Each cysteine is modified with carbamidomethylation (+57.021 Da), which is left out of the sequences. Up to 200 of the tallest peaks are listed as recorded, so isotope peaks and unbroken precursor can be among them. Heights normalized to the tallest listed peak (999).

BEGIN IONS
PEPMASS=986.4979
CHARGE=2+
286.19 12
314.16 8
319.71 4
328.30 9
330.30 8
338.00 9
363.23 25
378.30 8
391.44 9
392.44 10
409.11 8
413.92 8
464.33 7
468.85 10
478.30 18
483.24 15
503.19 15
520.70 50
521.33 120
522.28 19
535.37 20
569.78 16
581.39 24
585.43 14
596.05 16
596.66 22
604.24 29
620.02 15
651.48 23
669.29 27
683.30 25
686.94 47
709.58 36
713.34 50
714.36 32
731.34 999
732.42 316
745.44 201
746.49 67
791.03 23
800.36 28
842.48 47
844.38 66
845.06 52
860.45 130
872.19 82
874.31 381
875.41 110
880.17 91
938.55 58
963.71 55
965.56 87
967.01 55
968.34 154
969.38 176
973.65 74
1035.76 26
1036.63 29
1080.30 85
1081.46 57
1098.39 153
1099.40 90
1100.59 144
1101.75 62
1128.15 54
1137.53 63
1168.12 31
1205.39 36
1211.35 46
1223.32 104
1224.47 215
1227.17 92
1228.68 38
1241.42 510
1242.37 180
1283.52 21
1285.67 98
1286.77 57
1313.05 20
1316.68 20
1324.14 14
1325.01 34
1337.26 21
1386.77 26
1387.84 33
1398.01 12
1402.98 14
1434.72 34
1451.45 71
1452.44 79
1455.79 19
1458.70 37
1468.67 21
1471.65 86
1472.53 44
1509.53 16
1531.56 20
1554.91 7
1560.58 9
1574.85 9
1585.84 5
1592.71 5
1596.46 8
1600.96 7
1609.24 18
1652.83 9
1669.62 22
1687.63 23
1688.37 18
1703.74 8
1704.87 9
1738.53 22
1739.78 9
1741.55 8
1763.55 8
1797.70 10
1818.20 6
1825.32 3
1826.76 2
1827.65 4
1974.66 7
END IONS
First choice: NVASEGEGQILE[Methyl]PIGTESK
Probability: 90%
Elemental formula: C83H138N22O33; Monoisotopic mass: 1970.9797 Da; Mass error: +0.8 ppm; Bonds covered: 10 of 18; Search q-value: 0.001; Source protein: Zinc finger transcription factor Trps1 (TRPS1, Q9UHF7); Location: 11-29; Organism: Homo sapiens
Fragment annotation:
- 363.23: y3
- 521.33: y5
- 522.28: y5 M+1
- 669.29: b7-H2O
- 713.34: y7-H2O
- 731.34: y7
- 732.42: y7 M+1
- 872.19: b9
- 874.31: y8
- 875.41: y8 M+1
- 880.17: y17++
- 968.34: b10-NH3
- 969.38: y9-H2O
- 1080.30: b11-H2O
- 1098.39: b11
- 1099.40: b11 M+1
- 1100.59: y10
- 1101.75: y10 M+1
- 1223.32: b12-H2O
- 1224.47: b12-NH3
- 1228.68: y11
- 1241.42: b12
- 1242.37: b12 M+1
- 1285.67: y12
- 1286.77: y12 M+1
- 1434.72: b14-NH3
- 1451.45: b14
- 1452.44: b14 M+1
- 1471.65: y14
- 1472.53: y14 M+1
- 1669.62: y16-H2O
- 1687.63: y16

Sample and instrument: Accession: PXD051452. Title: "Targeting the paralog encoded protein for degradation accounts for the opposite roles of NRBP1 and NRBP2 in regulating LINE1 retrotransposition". Organism of origin: Homo sapiens. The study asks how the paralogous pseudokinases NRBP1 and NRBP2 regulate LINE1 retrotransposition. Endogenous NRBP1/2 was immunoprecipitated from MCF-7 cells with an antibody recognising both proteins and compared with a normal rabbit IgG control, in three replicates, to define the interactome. The proteins were cleaved with trypsin. Expect fragment mass errors of up to 0.5 m/z.